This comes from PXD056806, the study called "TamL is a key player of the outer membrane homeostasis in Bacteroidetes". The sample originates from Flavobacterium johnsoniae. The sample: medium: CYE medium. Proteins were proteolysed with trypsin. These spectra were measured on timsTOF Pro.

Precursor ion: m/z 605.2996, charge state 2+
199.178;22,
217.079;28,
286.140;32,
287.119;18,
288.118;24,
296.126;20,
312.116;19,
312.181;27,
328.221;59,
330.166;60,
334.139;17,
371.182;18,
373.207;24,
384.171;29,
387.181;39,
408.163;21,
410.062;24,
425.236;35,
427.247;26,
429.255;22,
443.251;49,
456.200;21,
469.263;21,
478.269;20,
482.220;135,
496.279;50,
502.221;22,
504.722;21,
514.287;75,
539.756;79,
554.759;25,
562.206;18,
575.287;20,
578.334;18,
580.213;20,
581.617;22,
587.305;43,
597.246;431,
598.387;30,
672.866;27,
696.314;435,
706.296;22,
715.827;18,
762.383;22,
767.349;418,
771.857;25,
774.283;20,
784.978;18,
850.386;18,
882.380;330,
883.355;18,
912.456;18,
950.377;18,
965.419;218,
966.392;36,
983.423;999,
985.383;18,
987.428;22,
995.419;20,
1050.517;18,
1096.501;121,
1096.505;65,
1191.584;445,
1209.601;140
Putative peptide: LLTDAVDFC[Carbamidomethyl]R
Estimated confidence: near certain, 99%
Modifications: carbamidomethylation on C9
Monoisotopic mass: 1208.5860 Da
Precursor error: -1.1 ppm
Explained intensity: 71%
Bond coverage: 7 of 9
Organism: Flavobacterium johnsoniae
Order not shown by the fragments: F8-R10
Fragment matches:
199.178;22 a2,
217.079;28 unknown,
286.140;32 int(DAV),
287.119;18 unknown,
288.118;24 int(TDA),
296.126;20 unknown,
312.116;19 unknown,
312.181;27 unknown,
328.221;59 b3,
330.166;60 int(LTD),
334.139;17 unknown,
371.182;18 unknown,
373.207;24 unknown,
384.171;29 unknown,
387.181;39 unknown,
408.163;21 unknown,
410.062;24 unknown,
425.236;35 b4-H2O,
427.247;26 unknown,
429.255;22 unknown,
443.251;49 b4,
456.200;21 unknown,
469.263;21 unknown,
478.269;20 unknown,
482.220;135 y3,
496.279;50 b5-H2O,
502.221;22 unknown,
504.722;21 unknown,
514.287;75 b5,
539.756;79 y9-H2O^2,
554.759;25 unknown,
562.206;18 unknown,
575.287;20 unknown,
578.334;18 unknown,
580.213;20 y4-NH3,
581.617;22 unknown,
587.305;43 unknown,
597.246;431 y4,
598.387;30 unknown,
672.866;27 unknown,
696.314;435 y5,
706.296;22 unknown,
715.827;18 unknown,
762.383;22 unknown,
767.349;418 y6,
771.857;25 unknown,
774.283;20 unknown,
784.978;18 unknown,
850.386;18 unknown,
882.380;330 y7,
883.355;18 unknown,
912.456;18 unknown,
950.377;18 unknown,
965.419;218 y8-H2O,
966.392;36 y8-NH3,
983.423;999 y8,
985.383;18 unknown,
987.428;22 unknown,
995.419;20 unknown,
1050.517;18 unknown,
1096.501;121 unknown,
1096.505;65 y9,
1191.584;445 unknown,
1209.601;140 precursor